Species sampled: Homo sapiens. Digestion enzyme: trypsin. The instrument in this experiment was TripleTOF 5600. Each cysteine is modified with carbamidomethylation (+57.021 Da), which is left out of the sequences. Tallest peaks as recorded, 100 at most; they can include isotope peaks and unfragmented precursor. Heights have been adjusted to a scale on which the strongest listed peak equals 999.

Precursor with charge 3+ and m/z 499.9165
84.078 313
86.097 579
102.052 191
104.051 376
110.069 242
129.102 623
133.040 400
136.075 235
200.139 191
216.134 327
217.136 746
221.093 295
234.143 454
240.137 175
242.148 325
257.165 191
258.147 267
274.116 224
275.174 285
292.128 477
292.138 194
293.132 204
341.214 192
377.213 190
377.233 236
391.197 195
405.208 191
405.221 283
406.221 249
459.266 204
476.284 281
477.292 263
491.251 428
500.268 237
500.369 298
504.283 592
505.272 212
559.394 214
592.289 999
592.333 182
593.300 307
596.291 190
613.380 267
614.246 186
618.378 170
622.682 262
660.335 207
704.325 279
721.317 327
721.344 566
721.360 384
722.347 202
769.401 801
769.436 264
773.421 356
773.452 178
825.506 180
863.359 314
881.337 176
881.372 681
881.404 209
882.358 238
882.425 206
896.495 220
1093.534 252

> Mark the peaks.
275.174 (y_2) | 491.251 (y_4) | 592.289 (y_5) | 721.344 (y_6) | 881.372 (y_7) | 1093.534 (y_9) | 221.093 (b_2) | 292.128 (b_3) | 405.208 (b_4) | 504.283 (b_5) | 129.102 (y_1-H2O) | 258.147 (y_2-NH3) | 704.325 (y_6-NH3) | 863.359 (y_7-H2O) | 274.116 (b_3-H2O) | 86.097 (immonium L/I) | 136.075 (immonium Y) | 293.132 (b_3 13C) | 722.347 (y_6 13C)

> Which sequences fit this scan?
YGALVICETSEQK
Confidence in the match: 0.99